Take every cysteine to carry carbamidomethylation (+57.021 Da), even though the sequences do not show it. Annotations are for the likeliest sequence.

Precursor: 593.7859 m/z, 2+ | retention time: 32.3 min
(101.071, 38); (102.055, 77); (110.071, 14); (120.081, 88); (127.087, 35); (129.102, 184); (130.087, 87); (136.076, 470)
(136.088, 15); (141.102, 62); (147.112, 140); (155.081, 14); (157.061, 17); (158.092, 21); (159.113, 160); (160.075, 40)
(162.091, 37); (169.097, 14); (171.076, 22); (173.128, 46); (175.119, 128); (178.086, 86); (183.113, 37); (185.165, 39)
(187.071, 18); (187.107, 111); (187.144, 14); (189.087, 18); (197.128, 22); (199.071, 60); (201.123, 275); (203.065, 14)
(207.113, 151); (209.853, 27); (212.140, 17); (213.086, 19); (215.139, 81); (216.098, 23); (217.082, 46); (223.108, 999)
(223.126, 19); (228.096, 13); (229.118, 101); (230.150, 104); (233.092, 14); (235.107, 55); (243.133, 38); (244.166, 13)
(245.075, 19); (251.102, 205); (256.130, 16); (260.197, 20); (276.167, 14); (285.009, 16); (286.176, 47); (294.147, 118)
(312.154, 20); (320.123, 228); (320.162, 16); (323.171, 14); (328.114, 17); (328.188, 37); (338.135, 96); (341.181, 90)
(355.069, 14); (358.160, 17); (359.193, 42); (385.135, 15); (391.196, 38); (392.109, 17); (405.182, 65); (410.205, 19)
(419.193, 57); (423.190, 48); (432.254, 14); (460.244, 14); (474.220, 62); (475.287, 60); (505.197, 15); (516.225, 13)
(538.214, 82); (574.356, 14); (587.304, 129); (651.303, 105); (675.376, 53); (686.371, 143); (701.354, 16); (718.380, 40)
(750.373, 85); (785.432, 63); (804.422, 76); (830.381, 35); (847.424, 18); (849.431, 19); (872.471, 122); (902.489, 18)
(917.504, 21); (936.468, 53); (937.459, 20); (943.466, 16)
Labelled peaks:
- 102.055: imm(E)
- 129.102: y1-H2O
- 130.087: y1-NH3
- 136.076: imm(Y)
- 147.112: y1
- 159.113: SV-CO internal
- 169.097: SV-H2O internal
- 187.107: SV internal
- 201.123: LD-CO internal
- 217.082: DE-CO internal
- 223.108: a2
- 229.118: LD internal
- 230.150: y2-CH4SO
- 233.092: b2-H2O
- 245.075: DE internal
- 251.102: b2
- 286.176: SVV internal
- 294.147: y2
- 320.123: b3-H2O
- 328.188: VLD internal
- 338.135: b3
- 358.160: LDE internal
- 359.193: y3-CH4SO
- 392.109: DEM(ox) internal
- 405.182: y3-H2O
- 419.193: b4-H2O
- 423.190: y3
- 474.220: y4-CH4SO
- 505.197: LDEM(ox) internal
- 538.214: y4
- 587.304: y5-CH4SO
- 651.303: y5
- 686.371: y6-CH4SO
- 750.373: y6
- 849.431: y7
- 872.471: y8-CH4SO
- 936.468: y8
Assignment: SYSVVLDEM(ox)K [high]
PTMs: oxidation on M9; Matched intensity: 68%; Backbone bonds with an ion: 8 of 9; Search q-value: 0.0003; Source protein: H(+)-transporting two-sector ATPase (PTTT1_LOCUS9686, A0A8J9X105); Location: 490-499; Organism: Phaeodactylum tricornutum; Measured neutral mass: 1185.557 Da

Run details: Sample species: Phaeodactylum tricornutum. 20 µg protein stacked in NuPAGE gel, in-gel trypsin digestion, tip-based strong cation exchange into 4 fractions, C18 desalting; nanoLC (Reprosil C18, 140 min gradient) on Q Exactive HF, data-dependent MS/MS. The digestion used trypsin. Tandem mass spectra were obtained on Q Exactive HF by means of HCD fragmentation.